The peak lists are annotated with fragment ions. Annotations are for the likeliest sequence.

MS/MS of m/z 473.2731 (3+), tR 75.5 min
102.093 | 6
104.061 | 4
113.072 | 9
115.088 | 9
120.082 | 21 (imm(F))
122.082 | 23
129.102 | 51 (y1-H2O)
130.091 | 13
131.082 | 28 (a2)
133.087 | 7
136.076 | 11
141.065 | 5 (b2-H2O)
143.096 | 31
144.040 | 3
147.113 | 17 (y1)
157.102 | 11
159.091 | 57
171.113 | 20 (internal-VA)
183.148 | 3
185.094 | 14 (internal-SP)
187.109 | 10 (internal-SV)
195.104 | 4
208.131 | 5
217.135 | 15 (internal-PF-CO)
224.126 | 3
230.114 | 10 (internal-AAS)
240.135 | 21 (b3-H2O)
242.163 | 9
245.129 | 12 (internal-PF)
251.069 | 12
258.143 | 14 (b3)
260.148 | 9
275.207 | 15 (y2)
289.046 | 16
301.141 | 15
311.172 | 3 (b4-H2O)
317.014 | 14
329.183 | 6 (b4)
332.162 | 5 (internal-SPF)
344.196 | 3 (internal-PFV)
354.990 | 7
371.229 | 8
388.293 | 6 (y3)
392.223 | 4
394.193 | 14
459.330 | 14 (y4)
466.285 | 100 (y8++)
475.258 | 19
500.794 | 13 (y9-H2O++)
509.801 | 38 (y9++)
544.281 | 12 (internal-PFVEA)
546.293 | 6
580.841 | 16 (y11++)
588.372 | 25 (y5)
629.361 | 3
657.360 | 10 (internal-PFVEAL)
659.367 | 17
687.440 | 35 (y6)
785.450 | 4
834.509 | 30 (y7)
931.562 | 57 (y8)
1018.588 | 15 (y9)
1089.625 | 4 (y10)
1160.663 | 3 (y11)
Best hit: ASVAASPFVEALKK (prob. 99%)
Formula: C65H108N16O19
Precursor mass error: -0.1 ppm
Matched intensity: 64%
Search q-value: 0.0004

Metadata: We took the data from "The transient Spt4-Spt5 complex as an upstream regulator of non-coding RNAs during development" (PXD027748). This sample is of Paramecium tetraurelia origin. The sample: material: whole-cell extract; time: beginning of sexual cycle (meiosis); medium: WGP medium, then starved; extract: anti-FLAG immunoprecipitate. Proteins were proteolysed with trypsin. Acquisition instrument: Q Exactive.